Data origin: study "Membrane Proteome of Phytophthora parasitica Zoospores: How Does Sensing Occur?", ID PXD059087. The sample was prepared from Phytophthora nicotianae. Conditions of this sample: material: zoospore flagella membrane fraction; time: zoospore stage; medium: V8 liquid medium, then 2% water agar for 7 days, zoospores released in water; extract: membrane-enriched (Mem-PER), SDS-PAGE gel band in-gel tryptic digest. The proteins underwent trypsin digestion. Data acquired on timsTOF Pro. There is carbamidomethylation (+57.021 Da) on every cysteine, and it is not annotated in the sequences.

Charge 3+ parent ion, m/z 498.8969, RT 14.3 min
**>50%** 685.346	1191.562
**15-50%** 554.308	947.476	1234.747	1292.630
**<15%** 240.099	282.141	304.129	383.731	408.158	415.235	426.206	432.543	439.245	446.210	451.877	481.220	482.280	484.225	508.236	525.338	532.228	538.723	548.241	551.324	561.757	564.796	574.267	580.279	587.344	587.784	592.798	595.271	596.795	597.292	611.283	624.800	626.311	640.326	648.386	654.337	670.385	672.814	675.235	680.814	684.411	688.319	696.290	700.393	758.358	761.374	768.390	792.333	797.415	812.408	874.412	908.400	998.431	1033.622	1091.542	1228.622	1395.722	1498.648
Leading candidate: DSTPM(+15.99)YVMGVNHK [90%]
Elemental formula: C63H99N17O21S2 | Calculated mass: 1493.6643 Da | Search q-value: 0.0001 | Order not fixed by the main ion series: D1-S2, P4-M5, Y6-V7, G9-K13
Fragment matches:
- 408.16: int. PM(+15.99)Y
- 554.31: y5
- 587.78: y10-NH3 2+
- 685.35: y6
- 792.33: b7-H2O
- 947.48: y8
- 1191.56: y10
- 1228.62: y11-CH4SO
- 1292.63: y11